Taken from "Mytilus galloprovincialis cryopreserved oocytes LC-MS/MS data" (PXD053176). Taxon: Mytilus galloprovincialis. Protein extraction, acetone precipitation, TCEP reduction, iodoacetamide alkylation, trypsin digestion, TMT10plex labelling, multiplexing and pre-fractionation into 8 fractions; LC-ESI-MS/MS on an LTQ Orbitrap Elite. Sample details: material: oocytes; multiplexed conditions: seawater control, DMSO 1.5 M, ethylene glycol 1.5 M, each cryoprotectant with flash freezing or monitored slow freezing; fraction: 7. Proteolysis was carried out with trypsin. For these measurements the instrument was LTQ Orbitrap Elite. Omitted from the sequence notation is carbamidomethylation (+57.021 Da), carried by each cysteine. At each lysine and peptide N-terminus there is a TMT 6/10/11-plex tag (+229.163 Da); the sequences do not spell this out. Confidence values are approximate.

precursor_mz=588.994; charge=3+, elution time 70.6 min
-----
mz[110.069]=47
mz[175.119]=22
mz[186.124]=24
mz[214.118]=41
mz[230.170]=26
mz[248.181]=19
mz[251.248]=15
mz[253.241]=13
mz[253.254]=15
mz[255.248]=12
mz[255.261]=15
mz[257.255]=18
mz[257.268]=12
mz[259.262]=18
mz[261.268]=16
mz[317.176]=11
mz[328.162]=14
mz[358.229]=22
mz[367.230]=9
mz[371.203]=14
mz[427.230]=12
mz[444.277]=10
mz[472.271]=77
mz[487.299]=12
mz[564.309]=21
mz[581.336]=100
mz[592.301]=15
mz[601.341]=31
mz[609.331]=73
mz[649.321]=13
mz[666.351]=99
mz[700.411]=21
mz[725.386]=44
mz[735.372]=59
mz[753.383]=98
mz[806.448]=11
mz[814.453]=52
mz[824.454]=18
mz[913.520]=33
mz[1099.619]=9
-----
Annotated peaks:
mz,ion
175.119,y1
487.299,y4
601.341,y5
700.411,y6
814.453,y7
913.520,y8
1099.619,y10
358.229,b1
472.271,b2
609.331,b3
666.351,b4
753.383,b5
371.203,y3-NH3
592.301,b3-NH3
649.321,b4-NH3
735.372,b5-H2O
444.277,a2
581.336,a3
725.386,a5
186.124,int VN-CO
214.118,int VN
328.162,int NVN
427.230,int VNVN
110.069,imm. H
230.170,cleaved tag
Match: QNHGSVVNVNVNVR [0.90]
Chemical formula: C71[13C]4H126N25[15N]O23 | Theoretical neutral mass: 1763.9594 Da | Share of listed intensity explained: 81% | Cleavages seen: 11 of 13 | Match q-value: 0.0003 | From protein: Obscurin-RhoGEF (MGAL_10B050380, A0A8B6D3Z8) | Protein positions: 2697-2710 | Order taken from the database: V11-V13